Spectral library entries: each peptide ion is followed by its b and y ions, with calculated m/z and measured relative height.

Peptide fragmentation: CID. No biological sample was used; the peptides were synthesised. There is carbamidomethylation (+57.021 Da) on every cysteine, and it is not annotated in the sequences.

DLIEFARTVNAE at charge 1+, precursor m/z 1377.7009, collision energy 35
| 471.245 | 1 | [b4]
| 533.257 | 1 | [y5]
| 618.313 | 1 | [b5]
| 689.350 | 2 | [b6]
| 689.358 | 2 | [y6]
| 760.395 | 2 | [y7]
| 845.452 | 7 | [b7]
| 907.463 | 22 | [y8]
| 946.499 | 2 | [b8]
| 1036.506 | 1 | [y9]
| 1045.568 | 2 | [b9]
| 1149.590 | 4 | [y10]
| 1159.611 | 6 | [b10]
| 1230.648 | 10 | [b11]
| 1262.674 | 100 | [y11]

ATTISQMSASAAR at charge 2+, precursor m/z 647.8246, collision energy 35
| 246.156 | 7 | [y2]
| 274.140 | 3 | [b3]
| 317.193 | 13 | [y3]
| 347.171 | 1 | [y7(2+)]
| 387.224 | 11 | [b4]
| 404.225 | 35 | [y4]
| 411.200 | 1 | [y8(2+)]
| 454.716 | 4 | [y9(2+)]
| 474.256 | 7 | [b5]
| 475.262 | 25 | [y5]
| 511.258 | 4 | [y10(2+)]
| 562.294 | 92 | [y6]
| 602.314 | 11 | [b6]
| 612.306 | 5 | [y12(2+)]
| 693.335 | 42 | [y7]
| 733.355 | 18 | [b7]
| 820.387 | 7 | [b8]
| 821.393 | 31 | [y8]
| 891.424 | 16 | [b9]
| 908.425 | 100 | [y9]
| 978.456 | 15 | [b10]
| 1021.510 | 13 | [y10]
| 1049.493 | 3 | [b11]
| 1120.530 | 6 | [b12]
| 1122.557 | 6 | [y11]

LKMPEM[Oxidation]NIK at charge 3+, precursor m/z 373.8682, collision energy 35
| 147.113 | 3 | [y1]
| 187.117 | 2 | [b3(2+)]
| 235.643 | 1 | [b4(2+)]
| 242.186 | 7 | [b2]
| 260.197 | 1 | [y2]
| 261.141 | 2 | [y4(2+)]
| 300.165 | 5 | [b5(2+)]
| 373.227 | 1 | [b3]
| 374.189 | 1 | [y6(2+)]
| 374.240 | 1 | [y3]
| 430.704 | 3 | [b7(2+)]
| 439.709 | 43 | [y7(2+)]
| 470.280 | 1 | [b4]
| 487.246 | 2 | [b8(2+)]
| 503.757 | 100 | [y8(2+)]
| 521.275 | 8 | [y4]
| 599.322 | 1 | [b5]
| 650.318 | 1 | [y5]
| 746.358 | 1 | [b6]
| 747.371 | 4 | [y6]
| 860.400 | 1 | [b7]
| 878.411 | 1 | [y7]
| 973.485 | 1 | [b8]

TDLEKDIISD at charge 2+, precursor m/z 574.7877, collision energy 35
| 217.082 | 7 | [b2]
| 221.077 | 43 | [y2]
| 294.155 | 1 | [b5(2+)]
| 330.166 | 8 | [b3]
| 334.161 | 9 | [y3]
| 345.687 | 1 | [y6(2+)]
| 351.669 | 1 | [b6(2+)]
| 408.211 | 1 | [b7(2+)]
| 410.208 | 2 | [y7(2+)]
| 447.245 | 1 | [y4]
| 459.209 | 8 | [b4]
| 464.753 | 4 | [b8(2+)]
| 466.750 | 8 | [y8(2+)]
| 508.269 | 27 | [b9(2+)]
| 524.264 | 1 | [y9(2+)]
| 562.272 | 3 | [y5]
| 587.304 | 2 | [b5]
| 690.367 | 12 | [y6]
| 702.330 | 2 | [b6]
| 815.415 | 22 | [b7]
| 819.409 | 18 | [y7]
| 928.499 | 100 | [b8]
| 932.494 | 22 | [y8]
| 1015.531 | 6 | [b9]
| 1047.520 | 1 | [y9]

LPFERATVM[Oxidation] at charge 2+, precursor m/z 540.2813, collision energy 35
| 166.053 | 6 | [y1]
| 211.144 | 4 | [b2]
| 265.122 | 4 | [y2]
| 297.157 | 1 | [y5(2+)]
| 322.182 | 1 | [b5(2+)]
| 358.213 | 2 | [b3]
| 366.169 | 1 | [y3]
| 408.224 | 1 | [b7(2+)]
| 435.213 | 9 | [y7(2+)]
| 437.206 | 1 | [y4]
| 457.758 | 3 | [b8(2+)]
| 483.739 | 100 | [y8(2+)]
| 487.255 | 2 | [b4]
| 593.308 | 5 | [y5]
| 643.356 | 2 | [b5]
| 714.393 | 2 | [b6]
| 722.350 | 7 | [y6]
| 815.441 | 6 | [b7]
| 869.419 | 23 | [y7]
| 914.509 | 16 | [b8]
| 966.471 | 4 | [y8]

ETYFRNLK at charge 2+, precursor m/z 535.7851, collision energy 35
| 231.098 | 4 | [b2]
| 260.197 | 7 | [y2]
| 339.208 | 6 | [y5(2+)]
| 349.169 | 1 | [b5(2+)]
| 374.240 | 14 | [y3]
| 394.161 | 3 | [b3]
| 406.190 | 2 | [b6(2+)]
| 420.740 | 57 | [y6(2+)]
| 462.732 | 7 | [b7(2+)]
| 471.264 | 100 | [y7(2+)]
| 530.341 | 17 | [y4]
| 677.409 | 32 | [y5]
| 697.330 | 6 | [b5]
| 811.373 | 15 | [b6]
| 840.473 | 43 | [y6]
| 924.457 | 58 | [b7]
| 941.520 | 1 | [y7]